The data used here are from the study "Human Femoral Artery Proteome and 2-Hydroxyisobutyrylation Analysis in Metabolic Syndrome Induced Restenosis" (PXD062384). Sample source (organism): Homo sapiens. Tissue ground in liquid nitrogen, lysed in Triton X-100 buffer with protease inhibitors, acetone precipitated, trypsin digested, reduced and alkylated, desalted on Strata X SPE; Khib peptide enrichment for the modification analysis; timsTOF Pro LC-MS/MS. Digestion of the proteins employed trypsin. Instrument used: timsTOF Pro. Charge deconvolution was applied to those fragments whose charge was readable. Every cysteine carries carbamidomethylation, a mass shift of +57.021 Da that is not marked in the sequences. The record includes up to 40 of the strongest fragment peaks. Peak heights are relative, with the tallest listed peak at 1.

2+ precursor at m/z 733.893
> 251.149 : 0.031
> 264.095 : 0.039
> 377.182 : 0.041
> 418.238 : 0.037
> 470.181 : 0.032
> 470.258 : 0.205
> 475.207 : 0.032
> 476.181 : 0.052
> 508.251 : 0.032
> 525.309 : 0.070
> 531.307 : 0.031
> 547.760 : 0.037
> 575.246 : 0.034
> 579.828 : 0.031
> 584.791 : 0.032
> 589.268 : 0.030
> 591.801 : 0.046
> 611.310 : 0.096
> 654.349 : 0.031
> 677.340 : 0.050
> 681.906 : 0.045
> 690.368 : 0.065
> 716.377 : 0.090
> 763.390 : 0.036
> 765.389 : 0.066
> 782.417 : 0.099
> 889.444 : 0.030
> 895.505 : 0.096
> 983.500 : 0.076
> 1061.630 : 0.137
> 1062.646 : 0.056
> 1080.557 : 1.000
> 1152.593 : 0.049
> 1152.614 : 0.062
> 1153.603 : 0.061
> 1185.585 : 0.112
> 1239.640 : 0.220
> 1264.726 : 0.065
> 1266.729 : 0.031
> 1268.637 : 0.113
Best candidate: VVSTPPSVTEPPEK [90%]
Modifications: none
Elemental formula: C65H107N15O23
Calculated mass: 1465.7664 Da
Bonds covered: 4 of 13
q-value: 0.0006
From protein: A-kinase anchor protein 1, mitochondrial (AKAP1, Q92667)
Species: Homo sapiens
Residues whose order the peaks leave open: S3-T4, P6-E10, P11-K14
Labelled peaks:
470.258  y4
983.500  y9
1080.557  y10
1268.637  y12